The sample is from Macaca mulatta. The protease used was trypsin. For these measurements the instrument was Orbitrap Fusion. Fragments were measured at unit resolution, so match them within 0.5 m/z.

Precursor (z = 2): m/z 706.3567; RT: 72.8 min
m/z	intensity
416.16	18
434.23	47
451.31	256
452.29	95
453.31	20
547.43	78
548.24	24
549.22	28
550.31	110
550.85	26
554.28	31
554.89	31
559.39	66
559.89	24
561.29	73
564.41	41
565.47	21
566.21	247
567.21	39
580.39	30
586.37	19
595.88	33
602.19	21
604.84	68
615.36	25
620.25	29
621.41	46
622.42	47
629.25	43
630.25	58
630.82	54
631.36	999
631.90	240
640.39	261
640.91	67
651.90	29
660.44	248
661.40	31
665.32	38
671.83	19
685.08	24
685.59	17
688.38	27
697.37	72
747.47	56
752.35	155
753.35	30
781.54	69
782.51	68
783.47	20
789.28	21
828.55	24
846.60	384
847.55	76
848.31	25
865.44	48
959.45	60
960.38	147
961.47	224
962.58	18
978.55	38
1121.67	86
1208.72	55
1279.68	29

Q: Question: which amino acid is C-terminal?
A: N, asparagine.

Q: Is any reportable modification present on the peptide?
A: Yep: a TMTpro tag on the N-terminus and carbamidomethylation on C7.

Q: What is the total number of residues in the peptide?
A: The peptide is 10 residues long.

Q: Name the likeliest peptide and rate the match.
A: (+304.21)-EILSVDC(+57.02)SAN, probability 0.99

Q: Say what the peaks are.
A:
- 846.60: b5
- 451.31: y4
- 660.44: b3
- 566.21: y5
- 961.47: y9-17 or b6
- 752.35: y7
- 452.29: y4 iso1
- 1121.67: b7
- 547.43: b2
- 847.55: b5 iso1
- 697.37: prec-18^2+
- 747.47: b4
- 1208.72: b8
- 865.44: y8
- 567.21: y5 iso1
- 978.55: y9
- 665.32: y6
- 661.40: b3 iso1
- 753.35: y7 iso1
- 1279.68: b9
- 549.22: y5-17
- 828.55: b5-18

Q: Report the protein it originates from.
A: Clusterin (CLU, A0A5F7ZJ02), residues 347 to 356.

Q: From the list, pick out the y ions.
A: y4, y5, y6, y7, y8 and y9.